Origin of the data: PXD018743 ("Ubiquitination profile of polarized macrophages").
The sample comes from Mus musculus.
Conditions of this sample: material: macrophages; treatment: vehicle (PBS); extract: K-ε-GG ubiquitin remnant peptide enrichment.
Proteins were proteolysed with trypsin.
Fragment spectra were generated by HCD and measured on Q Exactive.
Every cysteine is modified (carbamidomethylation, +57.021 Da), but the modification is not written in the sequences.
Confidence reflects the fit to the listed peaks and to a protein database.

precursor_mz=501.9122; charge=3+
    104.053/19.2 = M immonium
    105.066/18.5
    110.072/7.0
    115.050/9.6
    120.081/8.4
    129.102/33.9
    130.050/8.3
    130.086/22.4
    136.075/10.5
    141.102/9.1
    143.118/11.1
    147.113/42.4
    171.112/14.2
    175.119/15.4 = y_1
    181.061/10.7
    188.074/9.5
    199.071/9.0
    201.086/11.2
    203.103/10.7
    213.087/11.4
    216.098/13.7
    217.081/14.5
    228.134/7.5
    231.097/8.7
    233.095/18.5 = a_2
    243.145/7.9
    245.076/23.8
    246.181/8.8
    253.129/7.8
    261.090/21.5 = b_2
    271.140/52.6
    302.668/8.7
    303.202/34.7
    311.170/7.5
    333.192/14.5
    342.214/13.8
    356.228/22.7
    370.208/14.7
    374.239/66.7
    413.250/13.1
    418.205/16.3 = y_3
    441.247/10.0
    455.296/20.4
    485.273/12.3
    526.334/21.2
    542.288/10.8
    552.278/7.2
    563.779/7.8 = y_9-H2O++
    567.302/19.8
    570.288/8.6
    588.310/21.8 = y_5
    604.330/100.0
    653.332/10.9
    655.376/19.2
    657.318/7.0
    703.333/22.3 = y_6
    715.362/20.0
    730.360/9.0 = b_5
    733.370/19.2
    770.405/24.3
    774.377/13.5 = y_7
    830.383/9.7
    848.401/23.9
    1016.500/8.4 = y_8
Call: MEVQK[GG]ADGIQDR - very strong, 99%
Mass error: +0.0 ppm
Backbone bonds with an ion: 7 of 11
From protein: Sorting nexin-18 (Snx18, Q91ZR2)
Location: 548-559
Order not fixed by the main ion series: M1-E2, V3-Q4, G8-I9, Q10-D11